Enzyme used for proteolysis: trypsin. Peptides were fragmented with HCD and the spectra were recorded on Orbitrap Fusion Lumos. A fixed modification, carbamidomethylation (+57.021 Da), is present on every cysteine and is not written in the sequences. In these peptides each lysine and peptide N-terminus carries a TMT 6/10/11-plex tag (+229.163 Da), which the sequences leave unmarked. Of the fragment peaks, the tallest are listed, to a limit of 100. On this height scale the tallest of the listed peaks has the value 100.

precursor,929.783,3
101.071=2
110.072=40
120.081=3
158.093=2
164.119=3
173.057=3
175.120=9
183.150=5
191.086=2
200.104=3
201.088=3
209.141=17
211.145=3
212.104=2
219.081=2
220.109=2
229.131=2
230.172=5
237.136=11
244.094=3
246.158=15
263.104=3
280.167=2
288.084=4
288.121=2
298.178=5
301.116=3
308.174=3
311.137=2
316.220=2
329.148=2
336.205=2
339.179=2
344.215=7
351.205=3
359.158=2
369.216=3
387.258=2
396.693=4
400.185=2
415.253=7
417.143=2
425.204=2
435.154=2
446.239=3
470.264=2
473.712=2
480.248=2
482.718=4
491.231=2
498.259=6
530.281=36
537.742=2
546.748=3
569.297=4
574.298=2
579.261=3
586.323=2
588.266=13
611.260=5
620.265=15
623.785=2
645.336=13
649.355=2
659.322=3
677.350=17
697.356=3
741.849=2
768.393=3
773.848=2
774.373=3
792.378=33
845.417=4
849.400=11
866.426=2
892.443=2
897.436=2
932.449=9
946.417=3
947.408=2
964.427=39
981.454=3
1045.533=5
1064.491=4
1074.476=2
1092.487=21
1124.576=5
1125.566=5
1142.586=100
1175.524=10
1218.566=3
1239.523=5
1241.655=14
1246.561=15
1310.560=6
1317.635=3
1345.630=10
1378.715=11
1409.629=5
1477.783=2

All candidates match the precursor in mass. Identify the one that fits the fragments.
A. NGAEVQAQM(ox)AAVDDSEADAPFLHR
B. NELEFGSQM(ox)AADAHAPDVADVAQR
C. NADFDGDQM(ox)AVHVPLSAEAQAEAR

The answer is C, NADFDGDQM(ox)AVHVPLSAEAQAEAR. Matching b and y ions: 2 for A, 2 for B and 25 for C.

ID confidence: high
Annotation:
175.120: y(1)
246.158: y(2)
446.239: y(4)
574.298: y(5)
645.336: y(6)
774.373: y(7)
845.417: y(8)
932.449: y(9)
1045.533: y(10)
1142.586: y(11)
1241.655: y(12)
1378.715: y(13)
1477.783: y(14)
344.215: b(1)
415.253: b(2)
530.281: b(3)
677.350: b(4)
792.378: b(5)
849.400: b(6)
964.427: b(7)
1092.487: b(8)
1239.523: b(9)
1310.560: b(10)
1409.629: b(11)
773.848: b(12) 2+
158.093: y(1)-NH3
229.131: y(2)-NH3
1124.576: y(11)-H2O
1125.566: y(11)-NH3
946.417: b(7)-H2O
947.408: b(7)-NH3
1074.476: b(8)-H2O
1175.524: b(9)-CH4SO
1246.561: b(10)-CH4SO
1345.630: b(11)-CH4SO
316.220: a(1)
387.258: a(2)
649.355: a(4)
1064.491: a(8)
173.057: int(DG)
183.150: int(PL-CO)
191.086: int(M(ox)A-CO)
200.104: int(AQ)
201.088: int(AE)
209.141: int(VH-CO)
211.145: int(PL)
219.081: int(M(ox)A)
237.136: int(VH)
244.094: int(DQ)
263.104: int(DF)
280.167: int(PLS-H2O)
288.084: int(DGD)
288.121: int(SAE)
298.178: int(PLS)
301.116: int(GDQ)
308.174: int(AVH)
311.137: int(EAQ-H2O)
329.148: int(EAQ)
336.205: int(VHV)
359.158: int(SAEA)
369.216: int(PLSA)
400.185: int(AEAQ)
435.154: int(DFDG)
498.259: int(PLSAE)
569.297: int(PLSAEA)
101.071: imm(Q)
110.072: imm(H)
120.081: imm(F)
230.172: cleaved tag